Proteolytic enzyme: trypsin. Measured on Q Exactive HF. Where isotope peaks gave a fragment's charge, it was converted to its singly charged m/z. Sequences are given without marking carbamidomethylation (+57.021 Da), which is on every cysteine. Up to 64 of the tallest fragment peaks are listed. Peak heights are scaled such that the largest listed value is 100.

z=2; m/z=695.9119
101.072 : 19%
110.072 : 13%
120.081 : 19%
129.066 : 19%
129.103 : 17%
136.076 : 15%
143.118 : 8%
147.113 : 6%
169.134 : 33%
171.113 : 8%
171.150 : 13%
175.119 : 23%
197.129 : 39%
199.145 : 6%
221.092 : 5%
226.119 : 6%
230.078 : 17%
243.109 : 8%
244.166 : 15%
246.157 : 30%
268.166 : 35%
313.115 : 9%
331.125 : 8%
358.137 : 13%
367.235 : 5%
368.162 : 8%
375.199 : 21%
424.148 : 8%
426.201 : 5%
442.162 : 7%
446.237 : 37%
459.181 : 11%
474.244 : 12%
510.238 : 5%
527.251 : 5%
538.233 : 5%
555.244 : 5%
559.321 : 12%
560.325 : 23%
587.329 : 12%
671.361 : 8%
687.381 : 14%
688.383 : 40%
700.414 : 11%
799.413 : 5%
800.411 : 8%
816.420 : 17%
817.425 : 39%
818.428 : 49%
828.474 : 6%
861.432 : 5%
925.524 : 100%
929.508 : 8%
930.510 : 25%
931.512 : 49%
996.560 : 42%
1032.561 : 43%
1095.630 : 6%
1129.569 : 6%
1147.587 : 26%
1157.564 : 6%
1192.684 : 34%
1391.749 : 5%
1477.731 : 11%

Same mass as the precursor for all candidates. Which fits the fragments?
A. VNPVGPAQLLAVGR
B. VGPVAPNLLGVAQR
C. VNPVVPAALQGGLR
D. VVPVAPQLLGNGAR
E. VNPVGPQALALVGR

D.

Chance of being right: 0.99
What each peak is: 101.072 -> imm(Q) | 171.150 -> a_2 | 175.119 -> y_1 | 199.145 -> b_2 | 243.109 -> internal-NGA | 246.157 -> y_2 | 268.166 -> internal-PVA | 367.235 -> internal-VPVA | 474.244 -> y_5 | 587.329 -> y_6 | 700.414 -> y_7 | 828.474 -> y_8 | 925.524 -> y_9 | 996.560 -> y_10 | 1095.630 -> y_11 | 1192.684 -> y_12